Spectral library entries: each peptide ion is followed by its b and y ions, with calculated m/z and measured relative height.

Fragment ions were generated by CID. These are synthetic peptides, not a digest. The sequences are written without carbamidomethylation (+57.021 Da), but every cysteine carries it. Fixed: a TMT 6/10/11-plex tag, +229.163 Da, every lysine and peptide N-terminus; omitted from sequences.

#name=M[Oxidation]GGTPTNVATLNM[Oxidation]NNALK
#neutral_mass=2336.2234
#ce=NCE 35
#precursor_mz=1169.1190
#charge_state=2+
# mz Abund assignment
376.28 50.0 y1
377.21 11.1 b1
489.36 27.8 y2
491.25 5.6 b3
560.40 22.2 y3
592.30 55.6 b4
674.44 27.8 y4
788.48 33.3 y5
790.40 16.7 b6
873.47 11.1 y14^2
904.44 38.9 b7
935.52 22.2 y6
1003.51 83.3 b8
1049.56 100.0 y7
1074.55 72.2 b9
1175.59 16.7 b10
1263.69 72.2 y9
1288.68 50.0 b11
1334.73 88.9 y10
1402.72 27.8 b12
1433.80 22.2 y11
1547.84 22.2 y12
1549.76 11.1 b13
1663.80 5.6 b14
1745.94 77.8 y14
1777.84 5.6 b15
1848.88 11.1 b16
1961.03 16.7 y17
1961.96 33.3 b17

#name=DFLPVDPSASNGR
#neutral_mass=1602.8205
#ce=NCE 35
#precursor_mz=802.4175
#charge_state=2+
# mz Abund assignment
345.20 5.0 b1
492.27 11.0 b2
605.35 24.0 b3
688.34 100.0 y7
702.40 2.0 b4
916.50 75.0 b6
999.49 16.0 y10
1112.57 2.0 y11
1259.64 3.0 y12

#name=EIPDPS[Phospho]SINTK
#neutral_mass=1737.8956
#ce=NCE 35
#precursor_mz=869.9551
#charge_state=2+
# mz Abund assignment
359.21 10.0 b1
376.28 37.0 y1
472.30 22.0 b2
477.32 2.0 y2
479.74 2.0 y6^2
528.27 3.0 y7^2
569.35 2.0 b3
585.78 2.0 y8^2
591.37 5.0 y3
684.38 100.0 b4
690.85 3.0 y10^2
704.45 3.0 y4
781.43 7.0 b5
791.48 24.0 y5
948.43 4.0 b6
958.48 19.0 y6
1035.46 2.0 b7
1055.53 49.0 y7
1148.54 1.0 b8
1170.56 8.0 y8
1262.59 1.0 b9
1267.61 10.0 y9
1363.63 11.0 b10
1380.70 4.0 y10

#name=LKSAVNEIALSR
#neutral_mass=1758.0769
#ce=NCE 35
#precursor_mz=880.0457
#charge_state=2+
# mz Abund assignment
262.15 1.0 y2
343.25 8.0 b1
344.70 1.0 y6^2
375.24 2.0 y3
446.27 5.0 y4
536.35 11.0 b6^2
559.36 33.0 y5
600.87 84.0 b7^2
657.41 45.0 b8^2
688.40 5.0 y6
692.93 100.0 b9^2
700.51 52.0 b2
708.92 25.0 y11^2
749.47 22.0 b10^2
787.54 9.0 b3
792.99 30.0 b11^2
802.44 43.0 y7
858.58 30.0 b4
901.51 8.0 y8
957.65 14.0 b5
972.55 14.0 y9
1059.58 33.0 y10
1071.69 11.0 b6
1200.74 33.0 b7
1313.82 13.0 b8
1384.86 16.0 b9
1416.84 17.0 y11
1497.94 6.0 b10
1584.97 19.0 b11